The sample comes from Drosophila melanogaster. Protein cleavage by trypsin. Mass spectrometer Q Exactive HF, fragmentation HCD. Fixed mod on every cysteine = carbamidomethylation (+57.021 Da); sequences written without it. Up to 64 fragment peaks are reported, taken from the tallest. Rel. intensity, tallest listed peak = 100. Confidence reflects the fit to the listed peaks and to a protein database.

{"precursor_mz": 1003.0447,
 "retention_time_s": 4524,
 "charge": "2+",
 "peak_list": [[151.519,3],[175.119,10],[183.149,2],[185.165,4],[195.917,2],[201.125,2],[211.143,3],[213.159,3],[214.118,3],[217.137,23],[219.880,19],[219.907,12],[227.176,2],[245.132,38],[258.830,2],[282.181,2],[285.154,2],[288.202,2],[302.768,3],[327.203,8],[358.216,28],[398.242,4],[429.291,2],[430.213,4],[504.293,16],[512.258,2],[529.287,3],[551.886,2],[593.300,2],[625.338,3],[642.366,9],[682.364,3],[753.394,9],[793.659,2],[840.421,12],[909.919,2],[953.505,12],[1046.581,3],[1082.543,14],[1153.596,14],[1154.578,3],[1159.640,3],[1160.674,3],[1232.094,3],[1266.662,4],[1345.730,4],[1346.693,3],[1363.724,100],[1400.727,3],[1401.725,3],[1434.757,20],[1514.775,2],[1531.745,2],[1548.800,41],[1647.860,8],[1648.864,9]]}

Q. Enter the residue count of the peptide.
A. It has 19 residues.

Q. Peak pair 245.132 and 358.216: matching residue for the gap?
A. Measured gap 113.084 versus residue mass 113.084: a match to leucine or isoleucine (L/I).

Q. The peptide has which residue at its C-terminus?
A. Arginine, written R.

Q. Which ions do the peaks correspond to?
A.
y1 175.119
y2 288.202
y7 753.394
y8 840.421
y9 953.505
y10 1082.543
y11 1153.596
y12 1266.662
y13 1363.724
y13²⁺ 682.364
y14 1434.757
y15 1548.800
y16 1647.860
b2 245.132
b3 358.216
b6 642.366
y13-NH3 1346.693
b6-NH3 625.338
a2 217.137
int. PL-CO 183.149
int. LV-CO 185.165
int. LS 201.125
int. PL 211.143
int. LV 213.159
int. VN 214.118
int. IL 227.176
int. APL 282.181
int. VNA 285.154
int. LVN 327.203
int. LVNA 398.242
y16 13C 1648.864

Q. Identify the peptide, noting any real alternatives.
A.
* MILVNAPLAELSGYSSALR (99%)